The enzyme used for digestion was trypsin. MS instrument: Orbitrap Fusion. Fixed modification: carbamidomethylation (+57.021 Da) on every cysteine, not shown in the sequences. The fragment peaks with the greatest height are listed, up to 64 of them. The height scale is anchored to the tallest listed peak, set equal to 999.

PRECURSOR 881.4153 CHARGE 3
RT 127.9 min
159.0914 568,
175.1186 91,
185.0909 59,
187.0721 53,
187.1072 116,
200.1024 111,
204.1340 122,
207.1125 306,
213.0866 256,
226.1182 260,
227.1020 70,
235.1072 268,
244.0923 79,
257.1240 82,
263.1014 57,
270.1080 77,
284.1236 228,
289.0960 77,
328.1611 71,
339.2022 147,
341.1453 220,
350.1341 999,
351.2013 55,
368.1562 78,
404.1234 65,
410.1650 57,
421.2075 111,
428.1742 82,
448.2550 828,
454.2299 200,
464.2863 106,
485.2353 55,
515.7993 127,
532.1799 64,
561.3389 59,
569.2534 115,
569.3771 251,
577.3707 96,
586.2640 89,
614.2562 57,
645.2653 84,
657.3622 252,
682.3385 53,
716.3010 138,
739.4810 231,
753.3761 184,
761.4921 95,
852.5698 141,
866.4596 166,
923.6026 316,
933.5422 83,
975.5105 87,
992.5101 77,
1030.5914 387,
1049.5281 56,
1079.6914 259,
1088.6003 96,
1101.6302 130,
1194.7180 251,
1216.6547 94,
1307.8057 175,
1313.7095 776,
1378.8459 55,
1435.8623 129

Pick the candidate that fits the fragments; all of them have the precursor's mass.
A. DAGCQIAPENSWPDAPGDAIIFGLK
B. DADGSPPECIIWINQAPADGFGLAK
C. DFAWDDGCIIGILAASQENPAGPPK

(A)

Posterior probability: 90%
Interpreted peaks:
159.09,immonium W
187.07,b2
226.12,internal APG
244.09,b3
270.11,internal PGD
284.12,internal PDA
289.10,internal AGC
341.15,internal PEN
404.12,b4
428.17,internal PENS
454.23,internal PGDAI
464.29,y4
515.80,y10++
532.18,b5
577.37,y5
614.26,internal PENSW
645.27,b6
657.36,y13++
716.30,b7
761.49,y7
933.54,y9
1030.59,y10
1101.63,y11
1216.65,y12
1313.71,y13